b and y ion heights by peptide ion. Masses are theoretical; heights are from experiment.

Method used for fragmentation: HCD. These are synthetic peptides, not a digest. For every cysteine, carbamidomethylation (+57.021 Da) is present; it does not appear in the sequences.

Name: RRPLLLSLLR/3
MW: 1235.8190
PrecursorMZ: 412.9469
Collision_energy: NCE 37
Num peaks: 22
157.108 15 b2²⁺
175.119 88 y1
205.635 1 b3²⁺
262.177 10 b4²⁺
288.203 19 y2
313.210 4 b2
318.719 13 b5²⁺
375.261 19 b6²⁺
401.287 18 y3
418.777 75 b7²⁺
475.319 26 b8²⁺
488.319 100 y4
523.346 4 b4
531.861 6 b9²⁺
540.866 9 y9²⁺
601.403 70 y5
636.430 3 b5
714.487 20 y6
749.514 2 b6
827.571 5 y7
924.624 15 y8
949.631 3 b8

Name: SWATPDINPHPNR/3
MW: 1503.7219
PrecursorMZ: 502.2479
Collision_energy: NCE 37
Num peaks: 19
175.119 14 y1
262.140 9 y4²⁺
274.119 48 b2
289.162 3 y2
310.667 11 y5²⁺
345.156 7 b3
367.688 4 y6²⁺
386.215 57 y3
424.230 5 y7²⁺
446.203 3 b4
481.744 4 y8²⁺
523.274 13 y4
530.270 24 y9²⁺
580.794 2 y10²⁺
620.326 100 y5
734.369 38 y6
847.453 20 y7
962.480 19 y8
1059.533 16 y9

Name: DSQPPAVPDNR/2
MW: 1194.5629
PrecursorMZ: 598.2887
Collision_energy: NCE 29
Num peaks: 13
175.119 1 y1
203.066 3 b2
289.162 19 y2
331.125 4 b3
384.704 13 y7²⁺
428.178 2 b4
433.230 100 y8²⁺
501.242 24 y4
600.310 4 y5
671.347 4 y6
695.336 3 b7
768.400 25 y7
865.453 53 y8

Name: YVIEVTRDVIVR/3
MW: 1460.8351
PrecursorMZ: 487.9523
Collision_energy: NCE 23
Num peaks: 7
263.139 14 b2
429.761 1 y7²⁺
479.296 4 y8²⁺
543.817 14 y9²⁺
600.359 100 y10²⁺
601.367 12 y5
649.893 11 y11²⁺